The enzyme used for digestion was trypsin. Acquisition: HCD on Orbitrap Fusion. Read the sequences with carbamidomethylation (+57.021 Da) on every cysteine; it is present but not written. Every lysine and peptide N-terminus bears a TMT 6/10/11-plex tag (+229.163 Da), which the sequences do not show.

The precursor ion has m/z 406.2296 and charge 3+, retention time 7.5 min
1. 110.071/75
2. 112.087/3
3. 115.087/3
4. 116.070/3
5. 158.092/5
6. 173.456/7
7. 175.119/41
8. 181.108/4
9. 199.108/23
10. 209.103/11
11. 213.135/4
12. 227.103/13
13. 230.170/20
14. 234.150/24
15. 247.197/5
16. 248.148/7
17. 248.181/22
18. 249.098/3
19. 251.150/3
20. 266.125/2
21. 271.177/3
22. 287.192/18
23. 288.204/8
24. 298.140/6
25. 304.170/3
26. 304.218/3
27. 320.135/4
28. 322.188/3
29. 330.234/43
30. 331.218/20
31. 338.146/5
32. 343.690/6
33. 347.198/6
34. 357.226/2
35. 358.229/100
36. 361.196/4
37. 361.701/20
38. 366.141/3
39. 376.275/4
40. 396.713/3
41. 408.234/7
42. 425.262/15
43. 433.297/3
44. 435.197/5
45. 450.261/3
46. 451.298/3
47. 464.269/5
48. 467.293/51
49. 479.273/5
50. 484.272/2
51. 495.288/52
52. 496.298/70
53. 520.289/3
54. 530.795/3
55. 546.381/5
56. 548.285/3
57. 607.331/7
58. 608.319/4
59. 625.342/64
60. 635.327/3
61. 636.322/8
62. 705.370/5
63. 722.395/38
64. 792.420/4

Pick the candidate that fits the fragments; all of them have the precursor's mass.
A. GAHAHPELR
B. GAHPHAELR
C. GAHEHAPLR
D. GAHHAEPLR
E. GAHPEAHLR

E, i.e. GAHPEAHLR.

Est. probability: 99%
Marked peaks: 358.229 -> b2+ | 110.071 -> H immonium | 496.298 -> y4+ | 625.342 -> y5+ | 495.288 -> b3+ | 467.293 -> a3+ | 330.234 -> a2+ | 175.119 -> y1+ | 722.395 -> y6+ | 199.108 -> internal PE-CO | 230.170 -> tag ion | 361.701 -> y6++ | 287.192 -> b1+ | 425.262 -> y3+ | 227.103 -> internal PE | 209.103 -> internal AH | 288.204 -> y2+ | 408.234 -> y3-NH3+ | 248.148 -> b3++ | 607.331 -> y5-H2O+ | 298.140 -> internal PEA | 158.092 -> y1-NH3+ | 479.273 -> y4-NH3+ | 705.370 -> y6-NH3+ | 435.197 -> internal AHPE | 338.146 -> internal EAH | 608.319 -> y5-NH3+ | 361.196 -> b5++ | 213.135 -> y3++ | 181.108 -> internal AH-CO | 320.135 -> internal EAH-H2O | 792.420 -> b6+ | 251.150 -> internal HL | 304.170 -> y5-H2O++ | 112.087 -> R-NH3 immonium | 322.188 -> internal AHL | 396.713 -> b6++ | 271.177 -> y2-NH3+ | 548.285 -> internal PEAHL